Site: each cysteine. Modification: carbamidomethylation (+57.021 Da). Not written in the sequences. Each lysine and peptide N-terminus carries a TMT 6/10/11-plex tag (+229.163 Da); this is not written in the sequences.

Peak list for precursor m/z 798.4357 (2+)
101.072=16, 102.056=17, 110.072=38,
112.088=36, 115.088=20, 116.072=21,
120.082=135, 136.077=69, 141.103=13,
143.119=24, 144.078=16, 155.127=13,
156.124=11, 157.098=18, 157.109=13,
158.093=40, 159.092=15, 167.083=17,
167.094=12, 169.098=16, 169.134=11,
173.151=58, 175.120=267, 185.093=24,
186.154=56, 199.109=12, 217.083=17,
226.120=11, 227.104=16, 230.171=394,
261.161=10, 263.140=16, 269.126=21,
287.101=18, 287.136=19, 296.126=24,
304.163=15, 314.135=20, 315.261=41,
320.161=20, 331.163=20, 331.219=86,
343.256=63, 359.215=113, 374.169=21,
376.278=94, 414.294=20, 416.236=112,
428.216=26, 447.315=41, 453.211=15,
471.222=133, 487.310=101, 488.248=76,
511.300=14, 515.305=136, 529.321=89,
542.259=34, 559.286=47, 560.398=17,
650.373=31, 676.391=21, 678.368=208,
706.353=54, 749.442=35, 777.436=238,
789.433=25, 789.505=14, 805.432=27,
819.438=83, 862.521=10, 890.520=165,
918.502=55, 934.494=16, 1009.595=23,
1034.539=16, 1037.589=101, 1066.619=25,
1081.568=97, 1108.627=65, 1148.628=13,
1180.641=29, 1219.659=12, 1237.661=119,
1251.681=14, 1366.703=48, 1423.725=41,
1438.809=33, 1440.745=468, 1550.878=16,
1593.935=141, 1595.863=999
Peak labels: 102.056 (E immonium); 112.088 (R-NH3 immonium); 120.082 (F immonium); 136.077 (Y immonium); 141.103 (AP-CO internal); 157.098 (GV internal); 157.109 (y1-H2O); 158.093 (y1-NH3); 167.083 (PS-H2O internal); 169.098 (AP internal); 175.120 (y1); 185.093 (PS internal); 217.083 (SE internal); 230.171 (intact tag); 261.161 (LF internal); 263.140 (VY internal); 287.136 (y2-NH3); 296.126 (PSE-H2O internal); 304.163 (y2); 314.135 (PSE internal); 320.161 (GVY internal); 331.219 (a1); 359.215 (b1); 374.169 (y3-NH3); 416.236 (b2); 471.222 (y4-NH3); 487.310 (a3); 488.248 (y4); 515.305 (b3); 542.259 (y5-NH3); 559.286 (y5); 650.373 (a4); 678.368 (b4); 706.353 (y6); 749.442 (a5); 777.436 (b5); 789.433 (prec-H2O++); 819.438 (y7); 862.521 (a6); 890.520 (b6); 918.502 (y8); 1009.595 (a7); 1037.589 (b7); 1081.568 (y9); 1108.627 (b8); 1180.641 (y10); 1219.659 (y11-H2O); 1237.661 (y11); 1595.863 (prec)
Candidates: {"EGVYVLFAPSER": "very strong"}
Elemental formula: C71[13C]4H115N16[15N]O21; Calculated mass: 1594.8558 Da; Share of listed intensity explained: 72%; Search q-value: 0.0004

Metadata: Taxonomy: Cupriavidus necator H16. Experimental condition: strain: H16; material: cells. Proteins were proteolysed with trypsin. Mass spectrometer: Q Exactive. Multiply charged fragments may be listed at their singly charged m/z, since the data were charge-deconvoluted.